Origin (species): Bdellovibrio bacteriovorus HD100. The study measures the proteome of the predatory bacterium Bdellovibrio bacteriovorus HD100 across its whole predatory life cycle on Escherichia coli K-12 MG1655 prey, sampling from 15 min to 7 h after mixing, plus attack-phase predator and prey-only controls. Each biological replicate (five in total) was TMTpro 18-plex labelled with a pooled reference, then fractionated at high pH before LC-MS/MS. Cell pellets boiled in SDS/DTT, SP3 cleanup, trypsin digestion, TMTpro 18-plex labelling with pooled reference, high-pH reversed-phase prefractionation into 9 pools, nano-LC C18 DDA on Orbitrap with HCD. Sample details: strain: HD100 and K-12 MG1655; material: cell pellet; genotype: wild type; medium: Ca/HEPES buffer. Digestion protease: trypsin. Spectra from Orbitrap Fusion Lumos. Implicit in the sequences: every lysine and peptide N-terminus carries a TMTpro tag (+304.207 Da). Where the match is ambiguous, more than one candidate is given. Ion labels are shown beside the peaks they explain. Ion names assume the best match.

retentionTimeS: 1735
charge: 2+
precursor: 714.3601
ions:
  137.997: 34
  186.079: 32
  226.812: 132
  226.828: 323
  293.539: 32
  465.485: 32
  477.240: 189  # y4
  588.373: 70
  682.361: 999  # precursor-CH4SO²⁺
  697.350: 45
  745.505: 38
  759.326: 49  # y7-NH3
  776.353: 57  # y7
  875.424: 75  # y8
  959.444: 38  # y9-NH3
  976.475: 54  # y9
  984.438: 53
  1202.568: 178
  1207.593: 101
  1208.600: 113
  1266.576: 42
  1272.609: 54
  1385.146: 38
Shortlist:
* M(+15.99)TVPSDNTSR - strong
PTMs: oxidation on M1
Matched intensity: 53%
From protein: Outer membrane protein beta-barrel domain-containing protein (Bd0101, Q6MRH9)
Species: Bdellovibrio bacteriovorus
Measured neutral mass: 1426.706 Da